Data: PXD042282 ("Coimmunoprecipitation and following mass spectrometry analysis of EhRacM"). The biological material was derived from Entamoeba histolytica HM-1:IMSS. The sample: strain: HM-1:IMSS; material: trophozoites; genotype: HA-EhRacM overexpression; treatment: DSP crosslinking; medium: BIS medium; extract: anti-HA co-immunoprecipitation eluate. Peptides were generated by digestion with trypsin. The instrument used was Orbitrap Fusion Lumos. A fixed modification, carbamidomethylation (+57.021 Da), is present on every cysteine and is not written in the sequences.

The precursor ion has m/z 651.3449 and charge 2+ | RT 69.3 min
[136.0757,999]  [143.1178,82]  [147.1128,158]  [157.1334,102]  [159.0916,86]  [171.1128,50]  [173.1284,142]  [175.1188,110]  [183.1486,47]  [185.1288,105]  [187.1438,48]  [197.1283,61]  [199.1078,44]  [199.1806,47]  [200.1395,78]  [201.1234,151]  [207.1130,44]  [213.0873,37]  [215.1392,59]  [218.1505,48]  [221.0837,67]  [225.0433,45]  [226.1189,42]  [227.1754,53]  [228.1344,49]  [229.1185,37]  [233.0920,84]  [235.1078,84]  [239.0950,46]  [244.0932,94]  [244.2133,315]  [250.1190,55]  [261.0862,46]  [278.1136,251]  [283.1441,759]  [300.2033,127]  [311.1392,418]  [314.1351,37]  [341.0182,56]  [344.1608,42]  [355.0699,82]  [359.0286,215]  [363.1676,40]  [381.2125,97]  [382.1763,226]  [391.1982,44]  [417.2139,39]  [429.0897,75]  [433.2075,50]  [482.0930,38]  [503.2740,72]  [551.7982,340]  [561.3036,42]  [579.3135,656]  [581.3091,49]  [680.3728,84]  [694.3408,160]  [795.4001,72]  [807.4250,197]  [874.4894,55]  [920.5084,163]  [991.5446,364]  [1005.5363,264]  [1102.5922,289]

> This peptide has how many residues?
The peptide is 11 residues long.

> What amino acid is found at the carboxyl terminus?
It is lysine (K).

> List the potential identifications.
#1 FYALLDPTYAK - firm

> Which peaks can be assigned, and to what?
147.1128 → y1
218.1505 → y2
381.2125 → y3
579.3135 → y5
694.3408 → y6
807.4250 → y7
920.5084 → y8
991.5446 → y9
311.1392 → b2
382.1763 → b3
200.1395 → y2-H2O
201.1234 → y2-NH3
561.3036 → y5-H2O
283.1441 → a2
157.1334 → internal AL-CO
171.1128 → internal PT-CO
185.1288 → internal AL
199.1078 → internal PT
199.1806 → internal LL-CO
207.1130 → internal YA-CO
213.0873 → internal DP
227.1754 → internal LL
229.1185 → internal LD
235.1078 → internal YA
314.1351 → internal DPT
433.2075 → internal PTYA
136.0757 → imm(Y)
Likely also present: YNLAAGDFPPIDVYKDR, charge 3, m/z 652.00; its peaks: y1 175.1188, b2 278.1136, b3 391.1982, y5 680.3728, y6 795.4001, y8 1005.5363, y9 1102.5922